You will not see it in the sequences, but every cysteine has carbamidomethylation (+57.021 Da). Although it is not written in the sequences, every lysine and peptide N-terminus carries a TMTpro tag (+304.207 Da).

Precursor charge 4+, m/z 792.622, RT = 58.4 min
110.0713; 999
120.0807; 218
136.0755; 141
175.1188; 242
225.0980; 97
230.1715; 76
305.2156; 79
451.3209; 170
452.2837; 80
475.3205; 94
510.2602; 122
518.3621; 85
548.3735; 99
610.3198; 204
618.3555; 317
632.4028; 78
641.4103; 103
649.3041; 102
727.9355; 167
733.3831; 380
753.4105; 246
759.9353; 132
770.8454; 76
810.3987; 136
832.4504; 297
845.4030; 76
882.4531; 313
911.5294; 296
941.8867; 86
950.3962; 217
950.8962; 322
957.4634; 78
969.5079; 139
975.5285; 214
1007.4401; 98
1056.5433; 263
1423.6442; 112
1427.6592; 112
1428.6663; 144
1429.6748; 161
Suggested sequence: FVSDEHYDENEDDLVSHVDGSVISR (confidence 99%)
PTMs: only the fixed ones; Molecular formula: C129[13C]7H204N34[15N]2O51; Monoisotopic mass: 3166.4652 Da; Protein's organism: Homo sapiens; Precursor neutral mass: 3166.459 Da
Ion assignments:
* 110.0713 = immonium H
* 120.0807 = immonium F
* 136.0755 = immonium Y
* 175.1188 = y1
* 225.0980 = int SH
* 305.2156 = cleaved tag
* 452.2837 = b1
* 510.2602 = b6++
* 618.3555 = y6
* 649.3041 = b8++
* 733.3831 = y7
* 753.4105 = b4
* 770.8454 = b10++
* 832.4504 = y8
* 882.4531 = b5
* 941.8867 = b13-NH3++
* 950.3962 = b13++
* 950.8962 = b13++ isotope
* 969.5079 = y9
* 1056.5433 = y10

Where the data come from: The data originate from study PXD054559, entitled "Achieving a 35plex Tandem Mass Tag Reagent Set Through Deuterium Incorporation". The specimen is from Homo sapiens. Protein cleavage by trypsin. Fragmentation mode: HCD.